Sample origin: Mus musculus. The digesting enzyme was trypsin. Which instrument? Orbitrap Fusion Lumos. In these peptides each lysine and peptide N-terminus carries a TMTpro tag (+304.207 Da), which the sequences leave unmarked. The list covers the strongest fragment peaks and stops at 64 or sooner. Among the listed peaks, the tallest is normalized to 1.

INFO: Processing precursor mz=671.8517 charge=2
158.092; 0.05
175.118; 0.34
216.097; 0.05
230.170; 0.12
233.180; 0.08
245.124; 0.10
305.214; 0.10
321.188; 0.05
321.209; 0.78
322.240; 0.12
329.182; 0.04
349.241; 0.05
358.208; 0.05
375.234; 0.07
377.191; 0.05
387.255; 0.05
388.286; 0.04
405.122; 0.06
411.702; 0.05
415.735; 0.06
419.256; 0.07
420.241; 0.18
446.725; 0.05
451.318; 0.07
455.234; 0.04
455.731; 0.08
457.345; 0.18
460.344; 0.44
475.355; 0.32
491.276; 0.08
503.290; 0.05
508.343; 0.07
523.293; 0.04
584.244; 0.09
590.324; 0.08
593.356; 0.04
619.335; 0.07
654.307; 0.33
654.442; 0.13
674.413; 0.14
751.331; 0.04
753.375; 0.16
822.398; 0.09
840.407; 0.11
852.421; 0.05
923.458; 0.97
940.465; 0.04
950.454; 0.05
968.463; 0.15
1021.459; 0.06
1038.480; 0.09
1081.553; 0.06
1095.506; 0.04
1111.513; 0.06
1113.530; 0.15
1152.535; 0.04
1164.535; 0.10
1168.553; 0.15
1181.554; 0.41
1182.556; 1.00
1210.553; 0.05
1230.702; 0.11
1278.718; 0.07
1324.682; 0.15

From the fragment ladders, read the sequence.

With a charge of 2+, the precursor at m/z 671.8517 amounts to 1341.689 Da as a neutral molecule.

y series, C-terminal residue first, counted from water plus a proton (19.018):
y1 175.118: +156.100 = R
y3 375.234: +200.116 = a gap, perhaps L/I + S, or T + V
y4 503.290: +128.056 = Q
y5 590.324: +87.034 = S
y7 852.421: +262.097 = a gap, perhaps D + F, or M + M
y8 923.458: +71.037 = A
From: last y ion; to: whole peptide (MH+); difference: 419.24 = D with the terminal +304.21

b fragments, read from the N-terminus, starting with one proton (1.007):
b1 420.241: +419.234 = D with the terminal +304.21
b2 491.276: +71.035 = A
b3 654.307: +163.031 = M(+31.99)
b4 753.375: +99.068 = V
b5 840.407: +87.032 = S
b6 968.463: +128.056 = Q
b7 1081.553: +113.090 = L/I
Remainder from the last b ion to MH+ minus water: 243.13 = a gap, perhaps R + S

Between the cleavages of b 1081.553 and y 175.118, by the precursor mass: 87.03 = S

Matched peptide: DAM[+31.9898]VSQLSR. Calculated mass: 1341.688 Da. The mass differences alone cannot distinguish L from I.

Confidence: highly likely, 90%
Fragment matches: 923.458: y8, 175.118: y1, 654.307: b3, 420.241: b1, 753.375: b4, 968.463: b6, 840.407: b5, 305.214: whole tag, 245.124: y2-NH3, 822.398: b5-H2O, 491.276: b2, 590.324: y5, 375.234: y3, 1081.553: b7, 950.454: b6-H2O, 503.290: y4, 852.421: y7, 158.092: y1-NH3, 358.208: y3-NH3, 940.465: a6, 329.182: int(SQL)